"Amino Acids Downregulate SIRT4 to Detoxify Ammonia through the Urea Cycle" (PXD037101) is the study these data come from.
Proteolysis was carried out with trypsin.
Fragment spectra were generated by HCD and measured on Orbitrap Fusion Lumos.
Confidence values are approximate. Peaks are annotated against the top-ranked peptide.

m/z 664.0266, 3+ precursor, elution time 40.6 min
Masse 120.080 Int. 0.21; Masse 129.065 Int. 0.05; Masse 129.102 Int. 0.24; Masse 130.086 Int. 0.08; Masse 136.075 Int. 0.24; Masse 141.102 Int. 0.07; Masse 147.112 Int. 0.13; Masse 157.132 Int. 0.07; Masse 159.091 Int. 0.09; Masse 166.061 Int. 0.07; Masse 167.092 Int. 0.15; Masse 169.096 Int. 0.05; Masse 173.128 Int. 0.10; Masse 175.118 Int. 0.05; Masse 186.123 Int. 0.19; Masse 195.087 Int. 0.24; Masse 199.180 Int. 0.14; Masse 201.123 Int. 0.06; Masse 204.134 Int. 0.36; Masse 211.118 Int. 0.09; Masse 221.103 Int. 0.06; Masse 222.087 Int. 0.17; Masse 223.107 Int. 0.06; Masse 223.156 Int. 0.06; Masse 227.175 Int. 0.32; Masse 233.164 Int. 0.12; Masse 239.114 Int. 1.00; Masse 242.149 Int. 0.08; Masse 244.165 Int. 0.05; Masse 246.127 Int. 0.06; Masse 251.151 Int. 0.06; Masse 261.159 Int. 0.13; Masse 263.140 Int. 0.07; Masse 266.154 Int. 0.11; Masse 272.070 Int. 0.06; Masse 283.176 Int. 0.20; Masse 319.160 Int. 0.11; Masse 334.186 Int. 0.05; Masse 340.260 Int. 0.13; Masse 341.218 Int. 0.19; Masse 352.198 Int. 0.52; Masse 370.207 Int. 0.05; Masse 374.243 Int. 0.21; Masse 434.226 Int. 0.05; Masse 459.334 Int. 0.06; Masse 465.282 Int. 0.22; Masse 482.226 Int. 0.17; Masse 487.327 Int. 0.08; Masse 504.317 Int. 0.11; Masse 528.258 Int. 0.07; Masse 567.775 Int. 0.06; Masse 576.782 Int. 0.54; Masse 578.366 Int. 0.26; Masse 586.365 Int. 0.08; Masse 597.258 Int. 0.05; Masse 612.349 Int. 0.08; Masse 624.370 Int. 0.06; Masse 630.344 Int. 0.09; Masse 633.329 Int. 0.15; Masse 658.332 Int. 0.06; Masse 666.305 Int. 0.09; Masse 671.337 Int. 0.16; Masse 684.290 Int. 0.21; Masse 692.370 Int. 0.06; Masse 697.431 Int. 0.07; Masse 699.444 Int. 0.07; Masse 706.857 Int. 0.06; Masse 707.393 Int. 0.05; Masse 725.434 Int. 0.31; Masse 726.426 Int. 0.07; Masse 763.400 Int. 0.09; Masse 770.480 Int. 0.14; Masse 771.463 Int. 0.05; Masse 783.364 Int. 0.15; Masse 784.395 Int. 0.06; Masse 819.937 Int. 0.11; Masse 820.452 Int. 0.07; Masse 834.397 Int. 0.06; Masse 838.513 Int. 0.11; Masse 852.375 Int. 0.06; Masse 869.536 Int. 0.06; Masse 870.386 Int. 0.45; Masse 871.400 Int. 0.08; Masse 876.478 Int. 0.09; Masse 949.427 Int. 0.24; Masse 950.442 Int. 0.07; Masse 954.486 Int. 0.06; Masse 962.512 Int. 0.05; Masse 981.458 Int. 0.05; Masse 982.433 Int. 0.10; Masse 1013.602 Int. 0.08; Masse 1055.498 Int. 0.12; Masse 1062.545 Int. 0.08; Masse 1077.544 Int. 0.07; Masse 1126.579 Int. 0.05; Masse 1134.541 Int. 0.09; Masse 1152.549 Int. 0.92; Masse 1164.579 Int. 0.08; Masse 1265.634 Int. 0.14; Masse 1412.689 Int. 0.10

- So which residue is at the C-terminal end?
  Lysine (K).

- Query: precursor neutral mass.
  1989.058 Da; that is (m/z − 1.00728) times 3.

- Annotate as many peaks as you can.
  b2 at 239.114 | y10 at 1152.549 | y10 2+ at 576.782 | b3 at 352.198 | y8 at 870.386 | y2 at 204.134 | internal-IL at 227.175 | b6 at 725.434 | b5 at 578.366 | imm Y at 136.075 | y1-H2O at 129.102 | b4 at 465.282 | imm F at 120.080 | y6 at 684.290 | internal-LLF at 374.243 | internal-PK[Carbamidomethyl] at 283.176 | y2-H2O at 186.123 | y4 at 482.226 | internal-PK[Carbamidomethyl]SVSD at 671.337 | y11 2+ at 633.329 | y7 at 783.364 | internal-IL-CO at 199.180 | y11 at 1265.634 | internal-ILL at 340.260 | y1 at 147.112 | internal-LF at 261.159 | y9 at 1055.498 | internal-LF-CO at 233.164 | y3 at 319.160 | y14 2+ at 819.937 | b7 at 838.513 | y12 at 1412.689 | y10-H2O at 1134.541 | a2 at 211.118 | y13 2+ at 763.400 | y16 3+ at 630.344 | y15 2+ at 876.478 | internal-ILLF at 487.327 | y1-NH3 at 130.086 | y9 2+ at 528.258 | y12 2+ at 706.857 | internal-HI-CO at 223.156 | internal-HI at 251.151 | y8-H2O at 852.375 | y10-H2O 2+ at 567.775 | b2-H2O at 221.103 | y5 at 597.258 | b3-H2O at 334.186 | internal-PK[Carbamidomethyl]S at 370.207

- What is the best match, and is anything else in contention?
  THILLFLPK[Carbamidomethyl]SVSDYDGK (90%)